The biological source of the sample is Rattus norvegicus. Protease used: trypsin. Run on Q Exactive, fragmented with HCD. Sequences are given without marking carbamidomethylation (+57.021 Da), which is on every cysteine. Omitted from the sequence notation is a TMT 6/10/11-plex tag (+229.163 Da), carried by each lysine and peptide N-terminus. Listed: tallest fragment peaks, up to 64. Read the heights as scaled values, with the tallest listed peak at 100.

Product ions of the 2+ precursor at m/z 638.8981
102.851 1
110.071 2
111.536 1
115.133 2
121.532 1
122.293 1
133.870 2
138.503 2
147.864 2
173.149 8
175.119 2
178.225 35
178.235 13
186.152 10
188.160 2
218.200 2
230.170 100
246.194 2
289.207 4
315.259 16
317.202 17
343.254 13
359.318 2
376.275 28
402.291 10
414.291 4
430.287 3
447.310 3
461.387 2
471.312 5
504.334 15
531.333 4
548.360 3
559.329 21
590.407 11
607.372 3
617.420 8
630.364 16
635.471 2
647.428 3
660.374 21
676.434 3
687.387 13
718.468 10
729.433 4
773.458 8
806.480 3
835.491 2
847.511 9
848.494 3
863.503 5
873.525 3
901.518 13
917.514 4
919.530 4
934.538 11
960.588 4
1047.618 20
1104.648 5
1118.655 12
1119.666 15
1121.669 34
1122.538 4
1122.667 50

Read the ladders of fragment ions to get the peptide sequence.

The precursor ion at m/z 638.8981 carries charge 2+, so its neutral mass is 1275.782 Da.

From the C-terminus, the y series, with water plus one proton (19.018) as its origin:
y1 376.275: +357.257 = K(+229.16)
y2 504.334: +128.059 = Q
y3 617.420: +113.086 = L/I
y4 718.468: +101.048 = T
y5 847.511: +129.043 = E
y6 960.588: +113.077 = L/I
Remaining mass between the last y ion and MH+: 316.20 = S with the terminal +229.16

b series, reading in from the N-terminus, initial value a proton (1.007):
b1 317.202: +316.195 = S with the terminal +229.16
b2 430.287: +113.085 = L/I
b3 559.329: +129.042 = E
b4 660.374: +101.045 = T
b5 773.458: +113.084 = L/I
b6 901.518: +128.060 = Q
Subtract the last b ion from the whole peptide (MH+, less water): 357.26 = K(+229.16)

With a calculated mass of 1275.780 Da, SIETIQK is the matched peptide. Note that the steps do not separate L from I.

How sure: 0.99
Ions assigned:
cleaved tag	230.17
a1	289.21
b1	317.20
y1	376.28
a2	402.29
b2	430.29
y2	504.33
a3	531.33
b3	559.33
y3	617.42
b4	660.37
y4	718.47
b5	773.46
y5	847.51
a6	873.53
b6	901.52
y6	960.59